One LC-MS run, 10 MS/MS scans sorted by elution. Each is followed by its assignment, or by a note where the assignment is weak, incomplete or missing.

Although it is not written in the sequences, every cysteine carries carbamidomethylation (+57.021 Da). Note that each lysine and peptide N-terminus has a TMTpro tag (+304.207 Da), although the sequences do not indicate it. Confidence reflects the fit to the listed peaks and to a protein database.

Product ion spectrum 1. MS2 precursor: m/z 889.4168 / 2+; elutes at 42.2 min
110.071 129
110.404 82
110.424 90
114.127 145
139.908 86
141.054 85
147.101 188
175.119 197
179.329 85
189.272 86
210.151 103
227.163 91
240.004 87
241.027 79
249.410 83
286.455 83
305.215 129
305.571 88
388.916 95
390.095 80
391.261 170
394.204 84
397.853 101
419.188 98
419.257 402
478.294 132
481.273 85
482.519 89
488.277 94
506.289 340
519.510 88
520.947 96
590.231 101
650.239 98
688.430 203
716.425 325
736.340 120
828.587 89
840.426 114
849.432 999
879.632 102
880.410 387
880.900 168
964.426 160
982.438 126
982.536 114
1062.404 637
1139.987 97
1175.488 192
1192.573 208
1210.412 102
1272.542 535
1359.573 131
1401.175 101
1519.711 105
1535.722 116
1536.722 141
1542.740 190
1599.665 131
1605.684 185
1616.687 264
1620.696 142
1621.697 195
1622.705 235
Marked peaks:
mz,ion
175.119,y1 +R
590.231,y4 +Y[Phospho]AT
1062.404,y8
1175.488,y9 +L
1272.542,y10 +P
1359.573,y11 +S
419.257,b1 +N
506.289,b2 +S
716.425,b4 +PL
488.277,b2-H2O
391.261,a1
478.294,a2
688.430,a4
840.426,parent-H3PO4^2+
880.410,parent-H2O^2+
880.900,parent-NH3^2+
305.215,whole tag
Best match: NSPLPNCTY[Phospho]ATR
Conf.: 99%
Calculated mass: 1776.8191 Da
Share of listed intensity explained: 40%
Bond coverage: 6 of 11
From protein: Tight junction-associated protein 1 (TJAP1, Q5JTD0)
Taxon: Homo sapiens
Observed mass: 1776.819 Da
Residues the ladder does not order: P5-T8, Y9-T11

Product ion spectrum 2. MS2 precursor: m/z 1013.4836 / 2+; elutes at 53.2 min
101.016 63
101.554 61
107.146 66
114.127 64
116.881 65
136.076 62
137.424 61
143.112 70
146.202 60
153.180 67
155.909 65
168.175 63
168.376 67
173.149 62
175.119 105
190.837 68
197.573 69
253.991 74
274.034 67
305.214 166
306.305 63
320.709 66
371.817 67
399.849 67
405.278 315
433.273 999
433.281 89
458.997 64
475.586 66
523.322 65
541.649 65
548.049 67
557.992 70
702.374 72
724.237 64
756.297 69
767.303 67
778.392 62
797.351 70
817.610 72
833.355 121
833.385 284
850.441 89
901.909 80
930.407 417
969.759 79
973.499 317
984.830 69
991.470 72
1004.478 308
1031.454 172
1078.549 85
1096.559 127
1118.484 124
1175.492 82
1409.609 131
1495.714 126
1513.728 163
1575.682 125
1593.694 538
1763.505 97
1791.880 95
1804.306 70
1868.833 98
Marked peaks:
mz,ion
175.119,y1 +R
833.355,y7
930.407,y8 +P
1031.454,y9 +T
1118.484,y10 +S
1409.609,y13 +GSF
1593.694,y15 +PS
797.351,y15^2+
433.273,b1 +Q
1096.559,b8
1575.682,y15-H2O
1078.549,b8-H2O
405.278,a1
1004.478,parent-H2O^2+
136.076,imm Y
305.214,whole tag
Best match: QPSGSFSTPGSATY[Phospho]VR
Conf.: 90%
Calculated mass: 2024.9529 Da
Share of listed intensity explained: 49%
Bond coverage: 7 of 15
From protein: Signal-induced proliferation-associated 1-like protein 3 (SIPA1L3, O60292)
Taxon: Homo sapiens
Observed mass: 2024.953 Da
Residues the ladder does not order: P2-S3, G4-F6, G10-V15

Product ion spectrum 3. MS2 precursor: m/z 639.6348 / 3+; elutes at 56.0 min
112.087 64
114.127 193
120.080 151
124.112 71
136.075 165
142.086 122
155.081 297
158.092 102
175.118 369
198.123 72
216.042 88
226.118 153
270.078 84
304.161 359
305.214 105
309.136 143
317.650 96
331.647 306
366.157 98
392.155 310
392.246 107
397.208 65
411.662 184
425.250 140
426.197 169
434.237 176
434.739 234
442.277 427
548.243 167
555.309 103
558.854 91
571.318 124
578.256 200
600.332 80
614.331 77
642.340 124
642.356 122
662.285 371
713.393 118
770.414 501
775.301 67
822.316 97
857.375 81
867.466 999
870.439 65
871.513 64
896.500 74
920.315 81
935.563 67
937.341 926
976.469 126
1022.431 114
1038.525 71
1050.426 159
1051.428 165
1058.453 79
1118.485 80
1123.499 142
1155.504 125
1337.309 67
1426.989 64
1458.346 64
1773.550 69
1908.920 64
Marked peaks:
mz,ion
175.118,y1 +R
442.277,y4 +PVA
571.318,y5 +E
642.356,y6 +A
713.393,y7 +A
770.414,y8 +G
867.466,y9 +P
434.237,y9^2+
548.243,b1 +Y[Phospho]
662.285,b2 +N
822.316,b3 +C
937.341,b4 +D
1050.426,b5 +I
158.092,y1-NH3
425.250,y4-NH3
920.315,b4-NH3
1022.431,a5
155.081,int. PG
226.118,int. PGA
397.208,int. AEPV
426.197,int. PGAAE
112.087,imm R-NH3
136.075,imm Y
216.042,imm Y(ph)
305.214,whole tag
1051.428,b5 isotope
Best match: Y[Phospho]NCDIPGAAEPVAR
Conf.: 99%
Calculated mass: 1915.8824 Da
Share of listed intensity explained: 58%
Bond coverage: 11 of 13
From protein: Enhancer of filamentation 1 (NEDD9, Q14511)
Taxon: Homo sapiens
Observed mass: 1915.883 Da
Residues the ladder does not order: P11-A13

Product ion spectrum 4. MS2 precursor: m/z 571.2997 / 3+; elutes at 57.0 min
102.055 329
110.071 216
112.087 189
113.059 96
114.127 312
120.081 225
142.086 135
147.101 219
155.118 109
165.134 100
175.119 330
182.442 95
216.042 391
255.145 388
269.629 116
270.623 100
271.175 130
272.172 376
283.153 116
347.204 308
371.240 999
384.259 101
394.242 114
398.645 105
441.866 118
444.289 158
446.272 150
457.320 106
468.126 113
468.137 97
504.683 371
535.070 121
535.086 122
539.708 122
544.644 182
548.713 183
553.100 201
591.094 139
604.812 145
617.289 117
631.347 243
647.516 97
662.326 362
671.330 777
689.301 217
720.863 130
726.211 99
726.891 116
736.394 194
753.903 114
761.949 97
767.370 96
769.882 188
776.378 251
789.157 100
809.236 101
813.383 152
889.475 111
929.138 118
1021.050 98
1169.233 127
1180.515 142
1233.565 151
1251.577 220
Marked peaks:
mz,ion
175.119,y1 +R
272.172,y2 +P
371.240,y3 +V
1251.577,y11
671.330,b9^2+
720.863,b10^2+ +V
255.145,y2-NH3
1233.565,y11-H2O
617.289,y11-H2O^2+
271.175,b2-NH3^2+
604.812,b8-H2O^2+
662.326,b9-H2O^2+
112.087,imm R-NH3
216.042,imm Y(ph)
Best match: RPGPGTLY[Phospho]DVPR
Conf.: 90%
Calculated mass: 1710.8779 Da
Share of listed intensity explained: 38%
Bond coverage: 4 of 11
From protein: Breast cancer anti-estrogen resistance protein 1 (BCAR1, P56945)
Taxon: Homo sapiens
Observed mass: 1710.877 Da
Residues the ladder does not order: P2-D9

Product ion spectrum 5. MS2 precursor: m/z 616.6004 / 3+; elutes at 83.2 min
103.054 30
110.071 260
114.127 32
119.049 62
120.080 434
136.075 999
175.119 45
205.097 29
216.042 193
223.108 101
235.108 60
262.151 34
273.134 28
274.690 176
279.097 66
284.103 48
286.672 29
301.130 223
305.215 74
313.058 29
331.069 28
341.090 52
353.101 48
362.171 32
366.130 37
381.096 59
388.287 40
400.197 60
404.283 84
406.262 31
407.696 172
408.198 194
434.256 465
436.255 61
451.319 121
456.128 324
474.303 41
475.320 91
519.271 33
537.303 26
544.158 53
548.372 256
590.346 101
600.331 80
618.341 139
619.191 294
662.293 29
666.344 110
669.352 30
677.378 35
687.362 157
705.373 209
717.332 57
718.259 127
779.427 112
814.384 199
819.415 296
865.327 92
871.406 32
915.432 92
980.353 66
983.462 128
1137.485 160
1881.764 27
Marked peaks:
mz,ion
456.128,y3 +HY[Phospho]G
619.191,y4 +Y
718.259,y5 +V
865.327,y6 +F
980.353,y7 +D
434.256,b1 +E
618.341,b3 +PS
705.373,b4 +S
983.462,b6 +YD
600.331,b3-H2O
687.362,b4-H2O
406.262,a1
590.346,a3
677.378,a4
273.134,int. YH-CO
279.097,int. YD
301.130,int. YH
353.101,int. HY[Phospho]-CO
362.171,int. DFV
366.130,int. SYD
381.096,int. HY[Phospho]
400.197,int. VYH
544.158,int. YHY[Phospho]
110.071,imm H
120.080,imm F
136.075,imm Y
216.042,imm Y(ph)
305.215,whole tag
Best match: EPSSYDFVYHY[Phospho]G
Conf.: 98%
Calculated mass: 1846.7776 Da
Share of listed intensity explained: 61%
Bond coverage: 8 of 11
From protein: Engulfment and cell motility protein 2 (ELMO2, Q96JJ3)
Taxon: Homo sapiens
Observed mass: 1846.779 Da
Residues the ladder does not order: P2-S3, H10-G12

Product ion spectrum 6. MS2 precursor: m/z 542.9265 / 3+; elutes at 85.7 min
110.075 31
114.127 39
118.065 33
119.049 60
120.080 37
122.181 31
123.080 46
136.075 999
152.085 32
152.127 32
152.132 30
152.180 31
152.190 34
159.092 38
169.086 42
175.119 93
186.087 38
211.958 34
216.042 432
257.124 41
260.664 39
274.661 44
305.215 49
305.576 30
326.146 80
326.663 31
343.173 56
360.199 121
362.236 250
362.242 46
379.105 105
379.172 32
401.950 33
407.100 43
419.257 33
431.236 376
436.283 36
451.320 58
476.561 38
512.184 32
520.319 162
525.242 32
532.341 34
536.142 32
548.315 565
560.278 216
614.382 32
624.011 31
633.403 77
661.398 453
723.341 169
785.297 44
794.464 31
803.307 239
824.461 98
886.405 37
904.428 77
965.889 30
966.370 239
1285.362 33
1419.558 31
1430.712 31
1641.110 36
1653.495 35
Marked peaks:
mz,ion
175.119,y1 +R
360.199,y3 +GQ
431.236,y4 +A
560.278,y5 +E
803.307,y6 +Y[Phospho]
966.370,y7 +Y
362.236,b1 +G
548.315,b2 +W
661.398,b3 +L
824.461,b4 +Y
343.173,y3-NH3
785.297,y6-H2O
520.319,a2
633.403,a3
186.087,int. GQ
257.124,int. AGQ
379.105,int. YY[Phospho]-CO
407.100,int. YY[Phospho]
536.142,int. YY[Phospho]E
136.075,imm Y
159.092,imm W
216.042,imm Y(ph)
305.215,whole tag
Best match: GWLYY[Phospho]EAGQR
Conf.: 90%
Close rivals: GWLY[Phospho]YEAGQR (10%)
Localization is not certain.
Calculated mass: 1625.7564 Da
Share of listed intensity explained: 74%
Bond coverage: 8 of 9
From protein: Plectin (PLEC, Q15149)
Taxon: Homo sapiens
Observed mass: 1625.758 Da
Residues the ladder does not order: G8-Q9

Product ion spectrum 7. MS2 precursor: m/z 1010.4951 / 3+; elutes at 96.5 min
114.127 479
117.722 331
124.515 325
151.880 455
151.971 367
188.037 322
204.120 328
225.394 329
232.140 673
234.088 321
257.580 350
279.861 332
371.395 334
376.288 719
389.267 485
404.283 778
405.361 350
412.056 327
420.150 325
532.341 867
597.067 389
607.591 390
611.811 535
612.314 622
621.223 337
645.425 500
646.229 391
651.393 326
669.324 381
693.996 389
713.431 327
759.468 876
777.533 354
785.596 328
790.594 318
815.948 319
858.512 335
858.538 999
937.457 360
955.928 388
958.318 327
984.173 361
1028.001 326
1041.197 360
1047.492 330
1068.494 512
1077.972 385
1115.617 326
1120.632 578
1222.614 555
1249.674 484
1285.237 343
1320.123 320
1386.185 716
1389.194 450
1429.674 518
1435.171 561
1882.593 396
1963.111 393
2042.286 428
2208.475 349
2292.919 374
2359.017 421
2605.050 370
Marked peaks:
mz,ion
232.140,y2 +GR
777.533,y4 +LK
389.267,y4^2+
1222.614,y7 +SY[Phospho]D
611.811,y7^2+
669.324,y8^2+ +D
404.283,b1 +V
532.341,b2 +Q
645.425,b3 +L
759.468,b4 +N
858.538,b5 +V
1120.632,b7 +FD
1249.674,b8 +E
1077.972,y15-NH3^2+
376.288,a1
612.314,y7^2+ isotope
Best match: VQLNVFDEQGEEDSY[Phospho]DLKGR
Conf.: 98%
Calculated mass: 3028.4676 Da
Share of listed intensity explained: 35%
Bond coverage: 11 of 19
From protein: Protein diaphanous homolog 1 (DIAPH1, O60610)
Taxon: Homo sapiens
Observed mass: 3028.463 Da
Residues the ladder does not order: F6-D7, Q9-E12, S14-D16, L17-K18, G19-R20

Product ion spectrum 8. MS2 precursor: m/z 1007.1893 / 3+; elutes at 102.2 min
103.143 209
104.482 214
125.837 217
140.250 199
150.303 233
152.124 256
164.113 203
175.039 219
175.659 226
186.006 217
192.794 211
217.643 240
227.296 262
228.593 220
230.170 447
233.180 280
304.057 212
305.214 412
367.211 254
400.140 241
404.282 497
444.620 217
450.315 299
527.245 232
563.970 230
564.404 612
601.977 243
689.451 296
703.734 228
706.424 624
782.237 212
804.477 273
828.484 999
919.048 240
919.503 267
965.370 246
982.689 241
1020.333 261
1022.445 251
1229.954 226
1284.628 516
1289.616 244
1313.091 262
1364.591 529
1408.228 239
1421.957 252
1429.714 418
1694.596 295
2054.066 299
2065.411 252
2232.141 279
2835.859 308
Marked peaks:
mz,ion
564.404,y2 +LK
706.424,y7^2+
828.484,y9^2+ +PF
404.282,b1 +V
689.451,b4 +TIA
804.477,b5 +D
919.503,b6 +D
1364.591,b9 +Y[Phospho]SD
305.214,whole tag
Best match: VTIADDY[Phospho]SDPFDAKNDLK
Conf.: 90%
Calculated mass: 3018.5409 Da
Share of listed intensity explained: 29%
Bond coverage: 7 of 17
From protein: SH2 domain-containing adapter protein B (SHB, Q15464)
Taxon: Homo sapiens
Observed mass: 3018.546 Da
Residues the ladder does not order: T2-A4, Y7-D9, P10-F11, D12-D16, L17-K18

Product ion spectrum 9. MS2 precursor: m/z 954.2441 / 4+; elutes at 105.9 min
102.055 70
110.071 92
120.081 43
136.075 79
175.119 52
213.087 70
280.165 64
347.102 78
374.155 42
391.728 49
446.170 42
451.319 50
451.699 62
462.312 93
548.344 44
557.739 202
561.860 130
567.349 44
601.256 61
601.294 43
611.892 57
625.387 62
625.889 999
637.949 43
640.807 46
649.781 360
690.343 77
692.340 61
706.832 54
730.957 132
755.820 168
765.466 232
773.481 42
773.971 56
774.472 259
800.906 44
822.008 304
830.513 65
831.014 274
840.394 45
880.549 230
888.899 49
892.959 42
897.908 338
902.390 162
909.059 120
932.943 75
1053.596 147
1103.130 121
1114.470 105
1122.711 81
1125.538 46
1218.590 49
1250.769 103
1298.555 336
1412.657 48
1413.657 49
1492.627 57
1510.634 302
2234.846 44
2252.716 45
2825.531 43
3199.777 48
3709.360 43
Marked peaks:
mz,ion
175.119,y1 +R
902.390,y6
451.699,y6^2+
1114.470,y8 +PD
557.739,y8^2+
601.256,y9^2+ +S
1298.555,y10 +P
649.781,y10^2+
1510.634,y12 +PD
755.820,y12^2+
462.312,b3^2+ +SKV
1122.711,b5 +AQ
561.860,b5^2+
1250.769,b6 +Q
625.889,b6^2+
730.957,b8^2+ +PL
774.472,b9^2+ +S
831.014,b10^2+ +L
880.549,b11^2+ +V
909.059,b12^2+ +G
1053.596,b14^2+ +CE
1103.130,b15^2+ +V
1492.627,y12-H2O
765.466,b9-H2O^2+
822.008,b10-H2O^2+
213.087,int. PD
347.102,int. GCE
446.170,int. VGCE
567.349,int. PLSLVG
102.055,imm E
110.071,imm H
120.081,imm F
136.075,imm Y
Best match: SKVAQQPLSLVGCEVVPDPSPDHLY[Phospho]SFR
Conf.: 99%
Calculated mass: 3812.9458 Da
Share of listed intensity explained: 75%
Bond coverage: 16 of 27
From protein: Actin filament-associated protein 1-like 2 (AFAP1L2, Q8N4X5)
Taxon: Homo sapiens
Observed mass: 3812.947 Da
Residues the ladder does not order: S1-V3, A4-Q5, P7-L8, C13-E14, P17-D18, P21-D22, H23-F27

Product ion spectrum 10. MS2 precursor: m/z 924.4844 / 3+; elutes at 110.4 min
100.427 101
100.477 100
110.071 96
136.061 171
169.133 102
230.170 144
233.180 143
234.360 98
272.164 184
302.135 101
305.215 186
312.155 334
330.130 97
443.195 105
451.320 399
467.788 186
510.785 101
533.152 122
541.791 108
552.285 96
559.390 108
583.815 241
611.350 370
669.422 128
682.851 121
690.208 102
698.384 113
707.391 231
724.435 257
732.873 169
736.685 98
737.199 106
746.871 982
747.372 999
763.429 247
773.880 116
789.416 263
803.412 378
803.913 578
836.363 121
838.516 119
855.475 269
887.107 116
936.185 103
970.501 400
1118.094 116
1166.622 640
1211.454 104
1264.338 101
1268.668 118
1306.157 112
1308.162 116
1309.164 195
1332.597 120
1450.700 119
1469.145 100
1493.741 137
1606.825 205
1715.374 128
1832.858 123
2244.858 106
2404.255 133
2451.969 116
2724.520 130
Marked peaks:
mz,ion
451.320,y1 +K
611.350,y2 +C
724.435,y3 +L
855.475,y4 +M
970.501,y5 +D
1166.622,y7 +PV
583.815,y7^2+
746.871,b6^2+
803.412,b7^2+ +I
312.155,int. PVD
443.195,int. PVDM
305.215,whole tag
747.372,b6^2+ isotope
803.913,b7^2+ isotope
Best match: YKY[Phospho]GYEIPVDMLCK
Conf.: 50%
Close rivals: YKYGY[Phospho]EIPVDMLCK (40%)
Localization is not certain.
From protein: Proteasome subunit alpha type-6 (PSMA6, P60900)
Taxon: Homo sapiens
Observed mass: 2770.431 Da

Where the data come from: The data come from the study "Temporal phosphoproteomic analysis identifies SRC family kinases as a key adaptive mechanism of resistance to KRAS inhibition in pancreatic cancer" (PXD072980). This sample is of Homo sapiens origin. Recorded for this sample: strain: SU.86.86; material: pancreatic cancer cells. Peptides were produced with trypsin as the protease. MS2 spectra: HCD, acquired on Orbitrap Exploris 480.